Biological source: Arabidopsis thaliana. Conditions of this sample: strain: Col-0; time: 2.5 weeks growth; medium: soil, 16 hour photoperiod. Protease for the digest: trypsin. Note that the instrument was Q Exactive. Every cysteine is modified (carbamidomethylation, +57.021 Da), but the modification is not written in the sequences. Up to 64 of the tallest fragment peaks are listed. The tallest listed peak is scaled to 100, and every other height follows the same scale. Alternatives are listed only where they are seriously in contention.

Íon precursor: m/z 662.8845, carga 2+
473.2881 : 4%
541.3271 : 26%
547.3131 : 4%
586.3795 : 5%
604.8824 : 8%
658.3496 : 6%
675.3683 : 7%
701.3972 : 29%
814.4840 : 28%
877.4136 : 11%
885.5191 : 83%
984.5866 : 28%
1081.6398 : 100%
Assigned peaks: 473.2881 = y4, 701.3972 = y6 +S[+27.9949]I, 814.4840 = y7 +L, 885.5191 = y8 +A, 984.5866 = y9 +V, 1081.6398 = y10 +P, 541.3271 = y10^2
Best candidate: DKPVALS[+27.9949]IVQAR (90%)
Modified residues: formylation on S7; Monoisotopic mass: 1323.7510 Da; Bonds covered: 6 of 11; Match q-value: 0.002; Precursor neutral mass: 1323.754 Da; Residues whose order the peaks leave open: D1-K2, S7-I8, V9-R12